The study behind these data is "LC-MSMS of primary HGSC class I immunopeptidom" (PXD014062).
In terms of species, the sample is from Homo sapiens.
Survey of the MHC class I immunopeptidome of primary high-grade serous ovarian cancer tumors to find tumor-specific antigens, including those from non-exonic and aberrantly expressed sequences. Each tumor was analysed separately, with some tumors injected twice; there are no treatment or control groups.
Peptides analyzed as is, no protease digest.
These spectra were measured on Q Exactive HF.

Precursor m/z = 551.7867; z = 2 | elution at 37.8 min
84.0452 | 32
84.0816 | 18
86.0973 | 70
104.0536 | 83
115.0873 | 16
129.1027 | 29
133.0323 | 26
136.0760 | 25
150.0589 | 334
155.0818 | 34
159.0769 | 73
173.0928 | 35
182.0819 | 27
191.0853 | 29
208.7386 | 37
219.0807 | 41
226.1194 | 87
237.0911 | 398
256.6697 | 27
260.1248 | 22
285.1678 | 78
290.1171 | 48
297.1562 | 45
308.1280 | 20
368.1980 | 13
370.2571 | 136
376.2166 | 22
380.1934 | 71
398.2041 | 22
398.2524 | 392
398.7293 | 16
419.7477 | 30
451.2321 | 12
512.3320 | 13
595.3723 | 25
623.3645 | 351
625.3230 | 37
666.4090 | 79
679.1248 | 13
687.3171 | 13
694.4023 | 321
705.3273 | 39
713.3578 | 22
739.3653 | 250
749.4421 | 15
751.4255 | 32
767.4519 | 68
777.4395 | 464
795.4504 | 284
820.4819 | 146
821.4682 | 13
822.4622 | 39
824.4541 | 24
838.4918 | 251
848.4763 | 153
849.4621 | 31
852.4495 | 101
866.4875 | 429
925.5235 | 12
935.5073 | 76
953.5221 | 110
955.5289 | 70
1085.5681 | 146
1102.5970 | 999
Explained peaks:
| m/z | ion |
|---|---|
| 150.0589 | y1 +M |
| 237.0911 | y2 +S |
| 308.1280 | y3 +A |
| 705.3273 | y7 |
| 285.1678 | b2 +RQ |
| 398.2524 | b3 +I |
| 623.3645 | b5 +PQ |
| 694.4023 | b6 +A |
| 795.4504 | b7 +T |
| 866.4875 | b8 +A |
| 953.5221 | b9 +S |
| 219.0807 | y2-H2O |
| 290.1171 | y3-H2O |
| 687.3171 | y7-H2O |
| 777.4395 | b7-H2O |
| 848.4763 | b8-H2O |
| 849.4621 | b8-NH3 |
| 935.5073 | b9-H2O |
| 370.2571 | a3 |
| 595.3723 | a5 |
| 666.4090 | a6 |
| 767.4519 | a7 |
| 838.4918 | a8 |
| 925.5235 | a9 |
| 155.0818 | internal AT-H2O |
| 159.0769 | internal AS |
| 173.0928 | internal AT |
| 226.1194 | internal PQ |
| 260.1248 | internal TAS |
| 297.1562 | internal PQA |
| 398.2041 | internal PQAT |
| 84.0452 | immonium Q-NH3 |
| 86.0973 | immonium L/I |
| 104.0536 | immonium M |
Best hit: RQIPQATASM 99%
Mods: none
Precursor mass error: -1.1 ppm
Intensity explained: 67%
Protein match: D-3-phosphoglycerate dehydrogenase (PHGDH, O43175)
Taxon: Homo sapiens